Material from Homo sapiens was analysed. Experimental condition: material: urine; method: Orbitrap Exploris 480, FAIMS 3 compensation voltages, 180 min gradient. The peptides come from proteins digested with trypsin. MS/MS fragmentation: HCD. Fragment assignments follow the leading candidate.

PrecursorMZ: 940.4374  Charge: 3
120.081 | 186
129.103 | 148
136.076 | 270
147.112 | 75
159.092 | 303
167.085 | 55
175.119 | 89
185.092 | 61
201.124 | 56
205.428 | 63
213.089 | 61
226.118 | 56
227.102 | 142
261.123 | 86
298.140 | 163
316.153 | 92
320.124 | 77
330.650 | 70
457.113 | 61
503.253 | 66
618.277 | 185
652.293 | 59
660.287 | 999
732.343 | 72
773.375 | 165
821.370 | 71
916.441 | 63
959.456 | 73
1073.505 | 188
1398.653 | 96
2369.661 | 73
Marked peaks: 136.08 imm. Y | 159.09 imm. W | 175.12 y1 | 185.09 PD-CO internal | 201.12 SL internal | 213.09 PD internal | 227.10 PE internal | 261.12 YP internal | 298.14 b3-H2O | 316.15 b3 | 330.65 y5^2+ | 503.25 PYLE internal | 618.28 PYLED internal | 652.29 PDPEVN internal | 660.29 y5 | 773.38 y6 | 959.46 y7 | 1073.51 y8 | 1398.65 y11
Candidates, best first:
  DSLYPYLEDIPDPEVNWIPC[Carbamidomethyl]NNR (prob. 0.90)
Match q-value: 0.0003 | Protein match: Pantetheinase (VNN1, O95497) | Residues: 90-112 | Taxon: Homo sapiens | Precursor neutral mass: 2818.290 Da | Residues whose order the peaks leave open: D1-L3, Y4-D12, P13-V15, P19-N22